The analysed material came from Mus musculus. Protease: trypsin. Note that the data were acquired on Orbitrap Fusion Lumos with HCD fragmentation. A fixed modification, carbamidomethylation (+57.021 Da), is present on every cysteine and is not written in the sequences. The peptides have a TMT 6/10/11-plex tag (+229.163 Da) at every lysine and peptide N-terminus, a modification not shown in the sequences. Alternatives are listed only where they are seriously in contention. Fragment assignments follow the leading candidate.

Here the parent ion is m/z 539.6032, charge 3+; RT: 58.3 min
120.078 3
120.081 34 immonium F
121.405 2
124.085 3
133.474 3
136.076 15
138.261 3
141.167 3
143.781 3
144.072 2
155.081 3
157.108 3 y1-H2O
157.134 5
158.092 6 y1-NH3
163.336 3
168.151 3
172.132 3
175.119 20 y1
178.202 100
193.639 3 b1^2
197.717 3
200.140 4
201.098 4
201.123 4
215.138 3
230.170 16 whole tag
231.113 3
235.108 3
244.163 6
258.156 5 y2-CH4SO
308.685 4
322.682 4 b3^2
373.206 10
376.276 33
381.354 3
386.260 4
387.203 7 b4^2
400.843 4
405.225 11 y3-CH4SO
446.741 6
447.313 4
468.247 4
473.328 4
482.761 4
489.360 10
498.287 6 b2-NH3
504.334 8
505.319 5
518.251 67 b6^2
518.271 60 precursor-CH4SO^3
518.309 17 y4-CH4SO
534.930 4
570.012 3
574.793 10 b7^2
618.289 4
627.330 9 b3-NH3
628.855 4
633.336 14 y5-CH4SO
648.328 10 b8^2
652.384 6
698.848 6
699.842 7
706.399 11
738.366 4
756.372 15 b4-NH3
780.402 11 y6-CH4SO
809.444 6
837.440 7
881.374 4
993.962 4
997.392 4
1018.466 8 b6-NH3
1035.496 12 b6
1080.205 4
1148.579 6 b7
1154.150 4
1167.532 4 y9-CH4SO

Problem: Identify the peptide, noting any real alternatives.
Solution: REEEFDLFM[Oxidation]R
Confidence in the match: 0.99

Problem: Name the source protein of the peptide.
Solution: SWI/SNF-related matrix-associated actin-dependent regulator of chromatin subfamily A member 2 (Smarca2, Q6DIC0), residues 1251 to 1260.

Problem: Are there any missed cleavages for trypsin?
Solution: Missed sites: 1, after R1.